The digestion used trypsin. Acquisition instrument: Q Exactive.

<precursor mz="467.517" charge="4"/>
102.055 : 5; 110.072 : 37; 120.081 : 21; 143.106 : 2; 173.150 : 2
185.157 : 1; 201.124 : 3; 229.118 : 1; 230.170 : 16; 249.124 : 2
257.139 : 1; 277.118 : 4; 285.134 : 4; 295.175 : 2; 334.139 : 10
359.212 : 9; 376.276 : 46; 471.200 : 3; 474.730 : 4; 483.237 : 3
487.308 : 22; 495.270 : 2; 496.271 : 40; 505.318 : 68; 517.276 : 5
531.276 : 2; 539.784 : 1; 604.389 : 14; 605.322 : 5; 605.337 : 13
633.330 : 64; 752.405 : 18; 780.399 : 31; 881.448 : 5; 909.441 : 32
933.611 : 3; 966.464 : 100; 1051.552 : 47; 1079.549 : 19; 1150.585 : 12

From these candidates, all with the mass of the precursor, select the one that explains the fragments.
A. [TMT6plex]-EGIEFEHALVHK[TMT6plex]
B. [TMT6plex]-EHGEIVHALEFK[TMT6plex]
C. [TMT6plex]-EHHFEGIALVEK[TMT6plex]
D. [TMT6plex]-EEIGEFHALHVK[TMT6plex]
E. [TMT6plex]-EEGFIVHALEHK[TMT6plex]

C fits best.

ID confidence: 99%
Peak annotations:
immonium E	102.055
immonium H	110.072
immonium F	120.081
int VE-CO	201.124
int VE	229.118
cleaved tag	230.170
int FE-CO	249.124
int HF-CO	257.139
int FE	277.118
int HF	285.134
int FEG	334.139
b1	359.212
y1	376.276
int HFEG	471.200
b6-H2O^2	474.730
y2-H2O	487.308
b2	496.271
y2	505.318
b7-H2O^2	531.276
y3	604.389
a3	605.337
b3	633.330
a4	752.405
b4	780.399
a5	881.448
b5	909.441
b6	966.464
a7	1051.552
b7	1079.549
b8	1150.585